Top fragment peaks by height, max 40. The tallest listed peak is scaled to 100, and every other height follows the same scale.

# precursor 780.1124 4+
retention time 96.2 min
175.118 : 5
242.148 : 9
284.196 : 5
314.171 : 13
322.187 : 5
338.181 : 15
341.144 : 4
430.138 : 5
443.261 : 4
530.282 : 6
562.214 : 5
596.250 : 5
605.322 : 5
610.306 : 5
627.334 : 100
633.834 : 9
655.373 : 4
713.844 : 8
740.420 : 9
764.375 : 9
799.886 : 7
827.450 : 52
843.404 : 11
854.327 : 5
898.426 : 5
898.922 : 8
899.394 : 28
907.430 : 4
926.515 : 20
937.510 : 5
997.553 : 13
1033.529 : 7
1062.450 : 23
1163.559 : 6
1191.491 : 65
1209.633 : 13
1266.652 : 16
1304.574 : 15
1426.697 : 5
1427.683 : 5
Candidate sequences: {"SLHPSFDDYELQSATC[Carbamidomethyl]GPDAVSIPAHFR": "secure, 99%"}
Modified residues: carbamidomethylation on C16
Elemental formula: C137H201N37O45S
Backbone bonds with an ion: 19 of 27
Protein match: UPF0669 protein C6orf120 (C6orf120, Q7Z4R8)
Location: 84-111
Precursor neutral mass: 3116.420 Da
Termini: one end was not made by the enzyme
Peak annotations:
y1	175.118
LQ internal	242.148
y5^2	314.171
y2	322.187
b3	338.181
GPDA internal	341.144
C[Carbamidomethyl]GPD internal	430.138
y4	530.282
PSFDD internal	562.214
b10^2	596.250
y11^2	605.322
y5-NH3	610.306
y5	627.334
y12^2	633.834
y13^2	713.844
y6	740.420
y14^2	764.375
y15^2	799.886
y7	827.450
y16^2	843.404
y17-H2O^2	898.426
y17-NH3^2	898.922
b8	899.394
y17^2	907.430
y8	926.515
y9	997.553
b9	1062.450
b10	1191.491
y11	1209.633
y12	1266.652
b11	1304.574
y13	1426.697

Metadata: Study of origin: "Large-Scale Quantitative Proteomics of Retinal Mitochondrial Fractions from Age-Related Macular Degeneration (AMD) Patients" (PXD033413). Sampled organism(s): Homo sapiens. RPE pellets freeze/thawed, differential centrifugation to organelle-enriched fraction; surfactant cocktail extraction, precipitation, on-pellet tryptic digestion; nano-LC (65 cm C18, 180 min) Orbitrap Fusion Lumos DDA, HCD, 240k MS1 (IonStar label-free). The proteins were cleaved with trypsin. Instrument used: Orbitrap Fusion Lumos.